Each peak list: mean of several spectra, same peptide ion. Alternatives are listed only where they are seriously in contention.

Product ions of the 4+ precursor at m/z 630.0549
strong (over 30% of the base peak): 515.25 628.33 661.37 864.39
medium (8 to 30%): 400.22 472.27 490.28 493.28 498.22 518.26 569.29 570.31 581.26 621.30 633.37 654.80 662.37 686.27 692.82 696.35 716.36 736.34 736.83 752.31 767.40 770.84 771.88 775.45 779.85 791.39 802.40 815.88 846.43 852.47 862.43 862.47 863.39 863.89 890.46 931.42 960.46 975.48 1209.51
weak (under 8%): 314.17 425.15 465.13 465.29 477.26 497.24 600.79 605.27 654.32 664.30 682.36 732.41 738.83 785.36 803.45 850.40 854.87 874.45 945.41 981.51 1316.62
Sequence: SPPHVPAC(cam)EHPVYSPAYLN(deam)GAPR
Certainty: secure, 99%
Mods: carbamidomethylation on C8 and deamidation on N19
Formula: C113H165N31O33S
Order not fixed by the main ion series: S1-V5, P6-E9, H10-P11, G20-R23
Fragment matches: 400.22 y(4), 490.28 a(5), 497.24 internal HPVY, 498.22 y(5)-NH3, 515.25 y(5), 518.26 b(5), 605.27 b(11)++, 628.33 y(6), 654.80 b(12)++, 736.34 b(13)++, 736.83 b(13)++ 13C, 770.84 b(14)-H2O++, 771.88 y(14)++, 779.85 b(14)++, 791.39 y(7), 854.87 b(16)-H2O++, 862.43 y(8), 863.89 b(16)++, 864.39 b(16)++ 13C, 945.41 b(17)++, 1209.51 b(11)

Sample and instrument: The origin of the sample is Zea mays. The data were collected using CID fragmentation.